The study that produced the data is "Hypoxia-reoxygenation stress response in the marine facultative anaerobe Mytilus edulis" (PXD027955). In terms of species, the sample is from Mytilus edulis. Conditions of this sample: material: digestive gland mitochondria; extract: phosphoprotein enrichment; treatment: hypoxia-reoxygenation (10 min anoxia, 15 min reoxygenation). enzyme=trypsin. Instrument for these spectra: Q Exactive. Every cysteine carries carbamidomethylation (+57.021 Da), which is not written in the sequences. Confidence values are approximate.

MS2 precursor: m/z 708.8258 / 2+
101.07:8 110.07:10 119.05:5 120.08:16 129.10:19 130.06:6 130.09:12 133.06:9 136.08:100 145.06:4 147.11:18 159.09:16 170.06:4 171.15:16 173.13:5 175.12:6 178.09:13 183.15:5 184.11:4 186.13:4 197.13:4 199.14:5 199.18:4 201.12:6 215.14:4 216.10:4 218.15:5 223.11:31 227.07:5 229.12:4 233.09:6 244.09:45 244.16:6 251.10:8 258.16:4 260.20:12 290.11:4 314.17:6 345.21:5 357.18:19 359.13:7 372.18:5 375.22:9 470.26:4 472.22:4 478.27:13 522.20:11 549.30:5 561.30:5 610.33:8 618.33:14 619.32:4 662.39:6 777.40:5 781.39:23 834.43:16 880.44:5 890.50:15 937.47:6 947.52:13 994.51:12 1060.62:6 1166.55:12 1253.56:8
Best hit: YSGDGGVYGWDIK
Estimated confidence: secure
Modifications: none
Monoisotopic mass: 1415.6357 Da
Precursor mass error: +0.9 ppm
Matched intensity: 52%
Cleavages seen: 11 of 12
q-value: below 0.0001
Measured neutral mass: 1415.637 Da
Order not fixed by the main ion series: G3-D4
Peak assignments:
129.10 → y1-H2O
130.09 → y1-NH3
136.08 → Y immonium
145.06 → internal SG
147.11 → y1
159.09 → W immonium
201.12 → internal DI-CO
223.11 → a2
229.12 → internal DI
233.09 → b2-H2O
251.10 → b2
260.20 → y2
290.11 → b3-H2O
359.13 → internal GWD
375.22 → y3
472.22 → internal GWDI
522.20 → internal YGWD
561.30 → y4
618.33 → y5
781.39 → y6
880.44 → y7
937.47 → y8
994.51 → y9
1166.55 → y11
1253.56 → y12